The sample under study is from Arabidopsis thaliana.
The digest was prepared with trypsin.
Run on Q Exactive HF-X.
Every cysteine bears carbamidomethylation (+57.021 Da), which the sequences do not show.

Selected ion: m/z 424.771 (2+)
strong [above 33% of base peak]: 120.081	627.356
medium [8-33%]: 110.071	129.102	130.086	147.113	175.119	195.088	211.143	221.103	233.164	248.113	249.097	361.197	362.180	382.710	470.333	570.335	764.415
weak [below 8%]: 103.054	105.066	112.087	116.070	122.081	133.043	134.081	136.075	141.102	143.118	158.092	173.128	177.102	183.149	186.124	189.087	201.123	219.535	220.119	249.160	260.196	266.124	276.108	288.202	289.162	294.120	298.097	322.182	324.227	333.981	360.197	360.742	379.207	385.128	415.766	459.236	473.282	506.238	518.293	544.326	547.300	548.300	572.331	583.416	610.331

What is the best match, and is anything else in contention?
{"QHLPLIK": 0.98}

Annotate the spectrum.
110.071 (imm(H)) | 129.102 (y1-H2O) | 130.086 (y1-NH3) | 147.113 (y1) | 248.113 (b2-H2O) | 249.097 (b2-NH3) | 260.196 (y2) | 266.124 (b2) | 324.227 (int. LPL) | 360.742 (y6++) | 361.197 (b3-H2O) | 362.180 (b3-NH3) | 379.207 (b3) | 415.766 (parent-H2O++) | 459.236 (b4-NH3) | 470.333 (y4) | 583.416 (y5)
Probable co-eluting peptide: FLSCHGPLANR/3 at m/z 424.55, with 175.119 (y1) | 289.162 (y2) | 360.197 (y3) | 473.282 (y4) | 570.335 (y5) | 627.356 (y6) | 764.415 (y7)